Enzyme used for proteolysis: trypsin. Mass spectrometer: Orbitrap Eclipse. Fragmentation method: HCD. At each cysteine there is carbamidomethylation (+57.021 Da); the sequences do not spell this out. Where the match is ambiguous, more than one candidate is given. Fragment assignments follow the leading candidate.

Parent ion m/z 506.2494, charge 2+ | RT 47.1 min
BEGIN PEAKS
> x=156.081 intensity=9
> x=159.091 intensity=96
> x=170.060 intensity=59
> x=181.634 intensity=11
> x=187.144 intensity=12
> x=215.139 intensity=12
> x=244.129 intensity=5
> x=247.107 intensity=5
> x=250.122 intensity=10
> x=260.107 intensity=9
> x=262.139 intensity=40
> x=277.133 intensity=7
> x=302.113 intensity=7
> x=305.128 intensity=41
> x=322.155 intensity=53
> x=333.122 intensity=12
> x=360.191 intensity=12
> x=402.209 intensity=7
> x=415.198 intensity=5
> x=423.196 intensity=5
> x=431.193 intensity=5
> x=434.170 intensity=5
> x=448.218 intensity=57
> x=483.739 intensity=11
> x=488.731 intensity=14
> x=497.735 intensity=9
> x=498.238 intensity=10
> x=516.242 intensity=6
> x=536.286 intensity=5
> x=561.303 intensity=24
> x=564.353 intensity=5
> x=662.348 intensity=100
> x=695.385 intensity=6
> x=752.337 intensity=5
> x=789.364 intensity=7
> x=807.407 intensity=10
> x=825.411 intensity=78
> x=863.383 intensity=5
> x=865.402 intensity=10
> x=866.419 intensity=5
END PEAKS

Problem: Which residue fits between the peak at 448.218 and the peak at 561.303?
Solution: Delta = 113.085; match: leucine or isoleucine (L/I) (residue mass 113.084).

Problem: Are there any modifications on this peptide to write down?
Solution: No.

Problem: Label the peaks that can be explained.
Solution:
| m/z | ion |
|---|---|
| 159.091 | Imm-W |
| 187.144 | int TL-28 |
| 215.139 | int TL |
| 244.129 | y2-18 |
| 262.139 | y2 |
| 302.113 | int WD |
| 322.155 | a2 |
| 415.198 | int LWD |
| 431.193 | y3-17 |
| 448.218 | y3 |
| 497.735 | precursor-17^2+ |
| 498.238 | precursor-17^2+ isotope |
| 516.242 | int TLWD |
| 561.303 | y4 |
| 662.348 | y5 |
| 807.407 | y6-18 |
| 825.411 | y6 |

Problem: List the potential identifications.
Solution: WYTLWDK
How sure: confident

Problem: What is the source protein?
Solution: Zinc-dependent endopolyphosphatase (PPN2, P40152), residues 257 to 263.

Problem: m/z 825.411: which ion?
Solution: At m/z 825.411 the ion is y6, which denotes the last 6 residues (YTLWDK), charge 1+.

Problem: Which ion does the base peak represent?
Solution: m/z 662.348 corresponds to y5, i.e. the last 5 residues (TLWDK), charge 1+.

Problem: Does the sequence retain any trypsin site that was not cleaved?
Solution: Zero.